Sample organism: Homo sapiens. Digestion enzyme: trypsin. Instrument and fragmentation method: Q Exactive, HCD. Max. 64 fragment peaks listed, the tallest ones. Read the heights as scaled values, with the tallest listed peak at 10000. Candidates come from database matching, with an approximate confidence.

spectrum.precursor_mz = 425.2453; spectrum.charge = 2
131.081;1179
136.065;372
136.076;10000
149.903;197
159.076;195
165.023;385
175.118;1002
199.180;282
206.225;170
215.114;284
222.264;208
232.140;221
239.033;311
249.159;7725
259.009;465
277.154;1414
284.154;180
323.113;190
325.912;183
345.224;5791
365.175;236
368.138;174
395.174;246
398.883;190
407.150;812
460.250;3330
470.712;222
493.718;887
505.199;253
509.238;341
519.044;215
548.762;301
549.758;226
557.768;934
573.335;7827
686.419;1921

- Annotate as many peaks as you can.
  Imm-Y 136.08 | y5 573.34 | a2 249.16 | y4 460.25 | y6 686.42 | b2 277.15 | y1 175.12

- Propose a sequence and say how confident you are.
  YLIAVDR
Match probability: 0.90
Alternatives: none close

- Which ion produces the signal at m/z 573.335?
  m/z 573.335 is due to y5, that is, the last 5 residues (IAVDR), charge 1+.

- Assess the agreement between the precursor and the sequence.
  Since the calculated m/z is 425.2451, the error works out to +0.5 ppm.

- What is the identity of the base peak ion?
  The signal at m/z 136.076 corresponds to Imm-Y, namely the immonium ion of tyrosine.

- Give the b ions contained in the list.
  b2.